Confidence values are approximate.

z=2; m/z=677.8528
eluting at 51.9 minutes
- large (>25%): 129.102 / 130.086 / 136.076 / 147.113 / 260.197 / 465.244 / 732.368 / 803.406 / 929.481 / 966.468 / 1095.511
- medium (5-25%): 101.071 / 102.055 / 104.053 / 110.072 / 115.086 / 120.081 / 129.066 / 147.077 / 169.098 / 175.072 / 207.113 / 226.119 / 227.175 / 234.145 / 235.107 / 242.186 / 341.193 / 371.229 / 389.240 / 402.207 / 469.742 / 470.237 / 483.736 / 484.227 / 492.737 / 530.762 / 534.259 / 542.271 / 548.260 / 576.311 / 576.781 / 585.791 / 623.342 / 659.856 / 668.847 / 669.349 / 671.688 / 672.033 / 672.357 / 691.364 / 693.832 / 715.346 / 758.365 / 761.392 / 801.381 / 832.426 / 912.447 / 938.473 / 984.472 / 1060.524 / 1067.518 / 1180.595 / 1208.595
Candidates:
- PSRLYDAYELK [secure]
Mods: none
Chemical formula: C62H95N15O19
Mass error: -1.3 ppm
Share of listed intensity explained: 60%
Bond coverage: 6 of 10
Protein: Annexin A5 (Anxa5, P48036)
Position in protein: 85-95
Precursor neutral mass: 1353.691 Da
Order not fixed by the main ion series: P1-R3, L4-D6
Fragment annotation: b9+ 1095.511; y1+ 147.113; y1-H2O+ 129.102; y2+ 260.197; Y immonium 136.076; b6+ 732.368; y1-NH3+ 130.086; b8+ 966.468; b7+ 803.406; E immonium 102.055; b10+ 1208.595; a9+ 1067.518; y5+ 623.342; b9++ 548.260; a10+ 1180.595; y3-H2O+ 371.229; y2-H2O+ 242.186; parent-H2O++ 668.847; b8++ 483.736; a8+ 938.473; b7++ 402.207; AY internal 235.107; b3+ 341.193; AY-CO internal 207.113; y3+ 389.240; b6-NH3+ 715.346

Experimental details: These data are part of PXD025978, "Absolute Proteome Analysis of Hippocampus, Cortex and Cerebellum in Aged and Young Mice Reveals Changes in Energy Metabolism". The sample was sourced from Mus musculus. Conditions of this sample: strain: C57BL/10J; extract: SDS lysate, MED FASP LysC and trypsin digest. The sample was digested using trypsin. The peptide ions were fragmented by HCD; the mass spectrometer was Q Exactive HF.